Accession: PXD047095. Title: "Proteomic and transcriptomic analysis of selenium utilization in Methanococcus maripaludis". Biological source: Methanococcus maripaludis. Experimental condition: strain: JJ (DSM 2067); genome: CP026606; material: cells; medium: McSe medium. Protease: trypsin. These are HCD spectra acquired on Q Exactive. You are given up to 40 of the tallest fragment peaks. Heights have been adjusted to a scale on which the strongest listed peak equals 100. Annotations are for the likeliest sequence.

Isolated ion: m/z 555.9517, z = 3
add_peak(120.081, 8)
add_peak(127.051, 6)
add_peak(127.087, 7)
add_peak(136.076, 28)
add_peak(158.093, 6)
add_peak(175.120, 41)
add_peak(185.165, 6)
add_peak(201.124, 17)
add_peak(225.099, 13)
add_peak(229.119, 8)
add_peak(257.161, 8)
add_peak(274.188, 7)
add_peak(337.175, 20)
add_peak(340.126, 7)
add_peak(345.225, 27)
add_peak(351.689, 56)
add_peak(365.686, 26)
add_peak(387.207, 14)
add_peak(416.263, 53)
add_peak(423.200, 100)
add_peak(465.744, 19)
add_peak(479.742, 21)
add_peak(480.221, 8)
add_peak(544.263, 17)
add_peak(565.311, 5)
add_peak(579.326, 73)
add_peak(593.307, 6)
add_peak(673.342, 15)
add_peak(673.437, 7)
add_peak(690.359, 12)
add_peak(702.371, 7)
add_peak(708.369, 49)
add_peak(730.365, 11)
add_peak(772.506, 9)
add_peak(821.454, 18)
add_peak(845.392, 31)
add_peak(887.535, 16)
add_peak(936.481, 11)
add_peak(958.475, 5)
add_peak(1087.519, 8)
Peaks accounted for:
175.120,y1 +R
274.188,y2 +V
345.225,y3 +A
416.263,y4 +A
579.326,y5 +Y
708.369,y6 +E
821.454,y7 +L
936.481,y8 +D
480.221,b4
593.307,b5 +L
730.365,b6 +H
365.686,b6++
845.392,b7 +D
423.200,b7++
958.475,b8 +L
479.742,b8++
1087.519,b9 +E
544.263,b9++
158.093,y1-NH3
257.161,y2-NH3
690.359,y6-H2O
565.311,a5
702.371,a6
201.124,int(DI-CO)
229.119,int(DI)
136.076,Y immonium
Proposed peptide: [+57.0215]-GDIHLHDLEYAAVR
Confidence: 0.45
Competing matches: GDIH[+57.0215]LHDLEYAAVR (prob. 0.25); anything else (prob. 0.30)
The site of the modification is ambiguous.